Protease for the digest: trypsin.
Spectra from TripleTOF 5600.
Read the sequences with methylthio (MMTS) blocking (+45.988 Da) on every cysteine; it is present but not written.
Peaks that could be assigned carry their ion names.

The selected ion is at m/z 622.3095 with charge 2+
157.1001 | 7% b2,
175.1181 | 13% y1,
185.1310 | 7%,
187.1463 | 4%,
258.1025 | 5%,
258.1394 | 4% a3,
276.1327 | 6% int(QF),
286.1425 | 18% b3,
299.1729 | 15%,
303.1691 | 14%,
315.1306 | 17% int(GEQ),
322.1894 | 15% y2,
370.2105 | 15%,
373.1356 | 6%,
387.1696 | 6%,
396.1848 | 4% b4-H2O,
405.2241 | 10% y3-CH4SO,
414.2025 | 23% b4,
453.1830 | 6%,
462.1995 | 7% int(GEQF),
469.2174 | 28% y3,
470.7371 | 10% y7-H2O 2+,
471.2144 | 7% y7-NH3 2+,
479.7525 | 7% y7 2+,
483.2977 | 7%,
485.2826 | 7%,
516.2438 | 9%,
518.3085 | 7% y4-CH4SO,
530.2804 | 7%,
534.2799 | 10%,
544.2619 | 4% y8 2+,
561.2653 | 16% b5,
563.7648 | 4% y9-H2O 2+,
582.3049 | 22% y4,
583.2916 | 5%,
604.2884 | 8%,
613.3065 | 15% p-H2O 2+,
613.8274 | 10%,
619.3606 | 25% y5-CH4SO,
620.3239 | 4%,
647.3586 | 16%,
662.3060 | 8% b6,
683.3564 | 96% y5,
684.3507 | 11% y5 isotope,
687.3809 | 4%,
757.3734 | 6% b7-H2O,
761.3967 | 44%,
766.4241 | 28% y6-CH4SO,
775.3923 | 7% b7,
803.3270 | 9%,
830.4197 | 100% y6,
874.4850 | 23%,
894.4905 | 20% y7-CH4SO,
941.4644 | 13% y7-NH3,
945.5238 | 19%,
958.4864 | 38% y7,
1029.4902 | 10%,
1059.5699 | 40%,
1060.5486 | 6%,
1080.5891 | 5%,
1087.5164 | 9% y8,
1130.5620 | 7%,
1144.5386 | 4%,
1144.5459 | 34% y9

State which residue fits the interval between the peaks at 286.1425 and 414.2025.
gap=128.0600; residue=glutamine (Q); residue mass=128.0586

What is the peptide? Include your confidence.
VGEQFTLM[+15.9949]FR (almost certain)

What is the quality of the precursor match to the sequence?
Compared with the calculated m/z (622.3106), the error amounts to -1.8 ppm.

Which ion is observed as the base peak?
m/z 830.4197 is identified as y6, representing the last 6 residues (FTLMFR), charge 1+.

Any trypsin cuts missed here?
Missed cleavages: none.

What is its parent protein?
Tubulin beta chain (TB927.1.2330, Q4GYY6), residues 381 to 390.